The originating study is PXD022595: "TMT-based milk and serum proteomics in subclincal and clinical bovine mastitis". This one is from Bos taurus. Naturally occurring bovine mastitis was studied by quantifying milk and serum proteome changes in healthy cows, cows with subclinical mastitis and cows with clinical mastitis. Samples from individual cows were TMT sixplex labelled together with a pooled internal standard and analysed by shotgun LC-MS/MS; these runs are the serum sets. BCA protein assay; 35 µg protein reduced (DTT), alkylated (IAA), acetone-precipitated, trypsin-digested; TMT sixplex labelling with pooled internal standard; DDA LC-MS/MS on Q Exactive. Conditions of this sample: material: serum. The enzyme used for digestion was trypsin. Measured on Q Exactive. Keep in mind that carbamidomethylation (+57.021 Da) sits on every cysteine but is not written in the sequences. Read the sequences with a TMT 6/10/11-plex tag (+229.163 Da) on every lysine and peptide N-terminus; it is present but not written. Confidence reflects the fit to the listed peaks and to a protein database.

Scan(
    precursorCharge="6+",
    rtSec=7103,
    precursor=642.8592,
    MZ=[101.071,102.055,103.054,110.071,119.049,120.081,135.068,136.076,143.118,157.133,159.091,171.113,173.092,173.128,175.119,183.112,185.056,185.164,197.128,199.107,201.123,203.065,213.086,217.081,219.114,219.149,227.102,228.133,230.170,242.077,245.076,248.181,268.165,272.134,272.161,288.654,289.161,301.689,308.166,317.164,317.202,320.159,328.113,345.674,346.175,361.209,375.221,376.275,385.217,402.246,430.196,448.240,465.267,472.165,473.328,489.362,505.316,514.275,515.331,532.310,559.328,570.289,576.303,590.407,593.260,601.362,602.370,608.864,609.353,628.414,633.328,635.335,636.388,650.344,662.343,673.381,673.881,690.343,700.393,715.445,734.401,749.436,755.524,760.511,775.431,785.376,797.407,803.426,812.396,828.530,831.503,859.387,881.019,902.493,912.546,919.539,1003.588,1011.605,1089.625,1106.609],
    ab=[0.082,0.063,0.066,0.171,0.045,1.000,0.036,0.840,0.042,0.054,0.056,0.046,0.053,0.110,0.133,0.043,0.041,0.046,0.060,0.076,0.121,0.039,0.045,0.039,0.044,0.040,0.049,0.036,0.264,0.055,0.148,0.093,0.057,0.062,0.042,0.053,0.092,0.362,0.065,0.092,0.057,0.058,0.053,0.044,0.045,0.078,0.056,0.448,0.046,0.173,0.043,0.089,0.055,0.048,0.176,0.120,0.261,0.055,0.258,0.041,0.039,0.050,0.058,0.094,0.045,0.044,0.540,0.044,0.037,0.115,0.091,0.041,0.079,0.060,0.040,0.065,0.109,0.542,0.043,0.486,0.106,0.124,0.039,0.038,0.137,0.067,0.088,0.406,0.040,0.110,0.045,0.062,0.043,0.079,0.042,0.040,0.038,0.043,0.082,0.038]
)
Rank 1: SMQGGLVGSDETVALTAFVVIALHHGLAVFPEK (90%)
Share of listed intensity explained: 55%
Backbone bonds with an ion: 14 of 32
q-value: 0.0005
Protein match: Complement component 4A (C4A, A0AAA9S3H4)
Residues: 1126-1158
Taxon: Bos taurus
Measured neutral mass: 3851.112 Da
Peak labels:
101.071	imm Q
102.055	imm E
110.071	imm H
120.081	imm F
143.118	int(GL-CO)
171.113	int(GL)
173.092	int(TA)
173.128	int(TV-CO)
183.112	int(TV-H2O)
185.056	int(SD-H2O)
199.107	int(PE-CO)
201.123	int(TV)
203.065	int(SD)
217.081	int(DE-CO)
219.114	int(AF)
227.102	int(PE)
228.133	int(GGL)
230.170	cleaved tag
245.076	int(DE)
272.161	int(TVA)
301.689	y3 2+
317.202	b1
320.159	int(TAF)
375.221	y4 2+
376.275	y1
448.240	b2
505.316	y2
576.303	b3
602.370	y3
633.328	b4
662.343	a5
673.381	y10-H2O 2+
673.881	y10-NH3 2+
690.343	b5
749.436	y4
775.431	a6
803.426	b6
902.493	b7
919.539	y6
1003.588	y16 2+
1089.625	y18 2+